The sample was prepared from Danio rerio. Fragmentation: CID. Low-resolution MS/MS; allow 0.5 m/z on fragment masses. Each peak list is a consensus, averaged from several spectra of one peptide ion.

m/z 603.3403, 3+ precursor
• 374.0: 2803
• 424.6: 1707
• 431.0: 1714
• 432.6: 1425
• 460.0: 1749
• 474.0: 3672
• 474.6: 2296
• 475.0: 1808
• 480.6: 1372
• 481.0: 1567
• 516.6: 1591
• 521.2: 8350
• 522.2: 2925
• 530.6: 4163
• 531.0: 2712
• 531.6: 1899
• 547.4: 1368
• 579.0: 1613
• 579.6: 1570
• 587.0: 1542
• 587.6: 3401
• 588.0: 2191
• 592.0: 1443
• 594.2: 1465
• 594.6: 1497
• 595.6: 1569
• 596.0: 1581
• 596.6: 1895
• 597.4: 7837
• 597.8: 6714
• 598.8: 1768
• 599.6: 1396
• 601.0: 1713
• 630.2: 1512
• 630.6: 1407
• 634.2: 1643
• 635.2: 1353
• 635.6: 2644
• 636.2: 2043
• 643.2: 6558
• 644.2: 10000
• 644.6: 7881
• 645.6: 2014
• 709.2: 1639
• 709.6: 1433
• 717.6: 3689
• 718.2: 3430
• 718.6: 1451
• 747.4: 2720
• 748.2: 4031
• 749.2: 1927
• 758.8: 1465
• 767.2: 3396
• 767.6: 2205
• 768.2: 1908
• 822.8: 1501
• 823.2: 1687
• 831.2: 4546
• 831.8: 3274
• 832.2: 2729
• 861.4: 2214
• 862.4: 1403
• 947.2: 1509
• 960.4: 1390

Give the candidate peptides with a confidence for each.
APHSVQDIVLNLFVQK
ID confidence: 99%

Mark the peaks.
374.0 → y3
424.6 → b8(2+)
481.0 → y8(2+)
521.2 → y4
522.2 → y4 13C
530.6 → b10(2+)
587.6 → b11(2+)
597.4 → parent-H2O(3+)
634.2 → y5
644.2 → b12(2+)
717.6 → b13(2+)
748.2 → y6
749.2 → y6 13C
767.2 → b14(2+)
831.2 → b15(2+)
861.4 → y7
862.4 → y7 13C
960.4 → y8

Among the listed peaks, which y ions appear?
y3, y4, y5, y6, y7 and y8.